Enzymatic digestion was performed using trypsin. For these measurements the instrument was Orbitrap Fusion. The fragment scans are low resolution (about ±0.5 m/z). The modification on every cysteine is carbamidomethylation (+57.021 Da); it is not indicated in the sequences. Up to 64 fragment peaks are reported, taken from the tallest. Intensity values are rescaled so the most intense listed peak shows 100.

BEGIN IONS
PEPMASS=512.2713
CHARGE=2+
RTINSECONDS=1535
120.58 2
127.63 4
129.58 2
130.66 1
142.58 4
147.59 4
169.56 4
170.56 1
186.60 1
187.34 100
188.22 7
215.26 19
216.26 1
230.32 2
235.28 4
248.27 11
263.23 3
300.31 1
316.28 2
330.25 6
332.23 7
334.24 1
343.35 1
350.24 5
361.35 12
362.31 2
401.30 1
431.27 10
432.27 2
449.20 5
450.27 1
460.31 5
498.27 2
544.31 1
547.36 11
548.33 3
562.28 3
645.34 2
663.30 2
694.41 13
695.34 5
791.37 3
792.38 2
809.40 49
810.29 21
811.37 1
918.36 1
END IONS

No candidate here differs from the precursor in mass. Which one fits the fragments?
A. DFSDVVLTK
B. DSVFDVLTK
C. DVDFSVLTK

C. Count of matched b and y ions: 8 for A, 7 for B and 11 for C.

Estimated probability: 0.99
Assignments: 187.34 = a2, 215.26 = b2, 248.27 = y2, 330.25 = b3, 361.35 = y3, 362.31 = y3 13C, 449.20 = a4, 547.36 = y5, 548.33 = y5 13C, 645.34 = b6-H2O, 694.41 = y6, 695.34 = y6 13C, 809.40 = y7, 810.29 = y7 13C